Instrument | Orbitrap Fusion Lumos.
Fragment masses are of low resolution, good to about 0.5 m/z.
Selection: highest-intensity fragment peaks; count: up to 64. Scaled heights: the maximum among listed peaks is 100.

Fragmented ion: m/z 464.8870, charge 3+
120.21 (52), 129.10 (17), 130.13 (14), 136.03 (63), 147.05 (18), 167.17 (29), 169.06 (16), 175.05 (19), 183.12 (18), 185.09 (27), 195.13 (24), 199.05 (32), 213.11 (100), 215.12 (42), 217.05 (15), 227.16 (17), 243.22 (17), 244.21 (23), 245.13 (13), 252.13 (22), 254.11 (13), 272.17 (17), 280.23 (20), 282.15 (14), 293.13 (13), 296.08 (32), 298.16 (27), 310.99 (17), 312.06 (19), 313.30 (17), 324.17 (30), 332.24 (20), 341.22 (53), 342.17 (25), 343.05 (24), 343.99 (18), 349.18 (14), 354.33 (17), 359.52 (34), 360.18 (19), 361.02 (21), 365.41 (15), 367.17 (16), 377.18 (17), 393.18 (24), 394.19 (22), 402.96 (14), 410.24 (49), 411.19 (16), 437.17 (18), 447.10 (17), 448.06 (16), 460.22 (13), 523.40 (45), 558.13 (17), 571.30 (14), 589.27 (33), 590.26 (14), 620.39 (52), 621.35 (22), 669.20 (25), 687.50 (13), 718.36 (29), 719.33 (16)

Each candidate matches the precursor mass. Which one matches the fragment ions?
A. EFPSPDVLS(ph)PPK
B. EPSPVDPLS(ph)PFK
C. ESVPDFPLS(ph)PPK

C

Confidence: 0.99
Assigned peaks: F immonium = 120.21; y1-18 = 129.10; y1 = 147.05; b2-18 = 199.05; b2 = 217.05; y2 = 244.21; b3-18 = 298.16; y3 = 341.22; y6^2+ = 359.52; y4-98 = 410.24; y4-98 isotope = 411.19; y5-98 = 523.40; y10^2+ = 589.27; y6 = 718.36; y6 isotope = 719.33